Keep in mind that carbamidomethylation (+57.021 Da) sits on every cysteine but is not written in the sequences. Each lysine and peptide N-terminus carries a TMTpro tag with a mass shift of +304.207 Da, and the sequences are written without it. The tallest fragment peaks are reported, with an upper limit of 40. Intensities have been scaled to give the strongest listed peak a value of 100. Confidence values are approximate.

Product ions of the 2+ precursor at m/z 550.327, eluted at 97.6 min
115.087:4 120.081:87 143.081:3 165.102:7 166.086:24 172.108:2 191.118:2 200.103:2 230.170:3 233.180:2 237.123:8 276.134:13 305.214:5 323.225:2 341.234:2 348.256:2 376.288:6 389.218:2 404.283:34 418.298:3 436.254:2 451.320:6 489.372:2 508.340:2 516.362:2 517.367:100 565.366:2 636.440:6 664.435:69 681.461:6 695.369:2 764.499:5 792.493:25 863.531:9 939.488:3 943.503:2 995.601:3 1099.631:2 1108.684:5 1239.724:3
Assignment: VIFQAAF, confident, 98%
Mods: only the fixed ones | Monoisotopic mass: 1098.6398 Da | Explained intensity: 87% | Bonds covered: 6 of 6 | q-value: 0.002 | Organism: Rattus norvegicus | Termini: one end was not made by the enzyme | Order not shown by the fragments: none
Annotation: 115.087 int(AA-CO), 120.081 imm(F), 143.081 int(AA), 166.086 y1, 172.108 int(QA-CO), 200.103 int(QA), 237.123 y2, 276.134 int(FQ), 305.214 cleaved tag, 376.288 a1, 389.218 int(IFQ), 404.283 b1, 489.372 a2, 517.367 b2, 636.440 a3, 664.435 b3, 764.499 a4, 792.493 b4, 863.531 b5

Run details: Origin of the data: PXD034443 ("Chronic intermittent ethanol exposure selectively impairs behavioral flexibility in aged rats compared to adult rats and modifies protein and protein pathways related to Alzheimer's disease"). Sample: Rattus norvegicus. Conditions of this sample: material: hippocampus; time: aged (70 weeks old at start); tmt mix: ethanol gavage and water gavage rats; fraction: 16. The peptides result from digestion with trypsin. The instrument was Q Exactive HF.